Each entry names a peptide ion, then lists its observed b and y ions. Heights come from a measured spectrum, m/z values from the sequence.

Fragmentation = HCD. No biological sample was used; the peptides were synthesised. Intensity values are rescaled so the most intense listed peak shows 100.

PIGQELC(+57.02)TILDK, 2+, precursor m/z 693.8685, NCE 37
147.113 30 y1
211.144 56 b2
262.140 49 y2
268.166 23 b3
375.224 45 y3
396.224 15 b4
488.308 16 y4
525.267 20 b5
589.356 22 y5
638.351 16 b6
749.386 32 y6
798.381 4 b7
862.470 32 y7
899.429 12 b8
991.513 30 y8
1012.513 6 b9
1119.571 6 y9
1176.593 100 y10
1289.677 24 y11

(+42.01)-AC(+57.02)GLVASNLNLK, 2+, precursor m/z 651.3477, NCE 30
147.113 14 y1
260.197 7 y2
274.086 13 b2
331.107 100 b3
374.240 12 y3
444.191 58 b4
487.324 5 y4
543.260 19 b5
601.367 9 y5
614.297 6 b6
688.399 32 y6
759.436 76 y7
858.504 68 y8
928.456 3 b9
971.588 7 y9
1028.610 18 y10
1155.583 3 b11

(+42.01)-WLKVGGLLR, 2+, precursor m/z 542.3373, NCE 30
175.119 8 y1
288.203 2 y2
342.181 19 b2
371.750 41 y7²⁺
428.292 51 y8²⁺
458.309 7 y4
470.276 5 b3
515.330 80 y5
569.345 23 b4
614.398 100 y6
626.366 2 b5
742.493 48 y7
855.577 16 y8

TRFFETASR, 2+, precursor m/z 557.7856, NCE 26
175.119 37 y1
258.156 22 b2
427.214 4 b7²⁺
434.236 53 y4
507.262 5 y8²⁺
552.293 5 b4
563.278 17 y5
681.336 46 b5
710.347 24 y6
782.383 14 b6
853.420 29 b7
857.415 100 y7
940.452 29 b8

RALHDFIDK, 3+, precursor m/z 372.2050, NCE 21
147.113 30 y1
228.146 3 b2
239.648 58 b4²⁺
262.140 24 y2
297.161 82 b5²⁺
319.163 1 y5²⁺
341.230 49 b3
370.696 66 b6²⁺
375.224 16 y3
387.693 9 y6²⁺
427.238 14 b7²⁺
444.235 1 y7²⁺
478.288 13 b4
484.751 100 b8²⁺
522.292 27 y4
593.315 16 b5
637.319 49 y5
740.384 10 b6